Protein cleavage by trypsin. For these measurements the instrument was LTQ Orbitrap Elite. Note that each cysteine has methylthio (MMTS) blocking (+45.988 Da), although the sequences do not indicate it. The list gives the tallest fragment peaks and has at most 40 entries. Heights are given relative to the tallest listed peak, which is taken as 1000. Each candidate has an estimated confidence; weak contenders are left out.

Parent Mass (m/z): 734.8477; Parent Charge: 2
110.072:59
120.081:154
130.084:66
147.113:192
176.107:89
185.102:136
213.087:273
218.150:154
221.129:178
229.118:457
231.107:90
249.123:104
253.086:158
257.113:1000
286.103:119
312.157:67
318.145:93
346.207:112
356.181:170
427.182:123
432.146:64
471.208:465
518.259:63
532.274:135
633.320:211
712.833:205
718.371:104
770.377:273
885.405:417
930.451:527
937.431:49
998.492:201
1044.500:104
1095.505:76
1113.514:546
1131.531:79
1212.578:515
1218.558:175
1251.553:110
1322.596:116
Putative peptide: (+26.02)-TEVDIDHTGEQAK 0.85; else something unlisted 0.15
Mods: an acetaldehyde adduct on the N-terminus | Calculated monoisotopic mass: 1467.6842 Da | Matched intensity: 65% | Precursor neutral mass: 1467.681 Da
Annotated peaks:
m/z 147.113: y1
m/z 218.150: y2
m/z 346.207: y3
m/z 532.274: y5
m/z 633.320: y6
m/z 770.377: y7
m/z 885.405: y8
m/z 998.492: y9
m/z 1113.514: y10
m/z 1212.578: y11
m/z 257.113: b2
m/z 356.181: b3
m/z 471.208: b4
m/z 937.431: b8
m/z 1251.553: b11
m/z 1322.596: b12
m/z 130.084: y1-17
m/z 1095.505: y10-18
m/z 229.118: a2
m/z 110.072: immonium H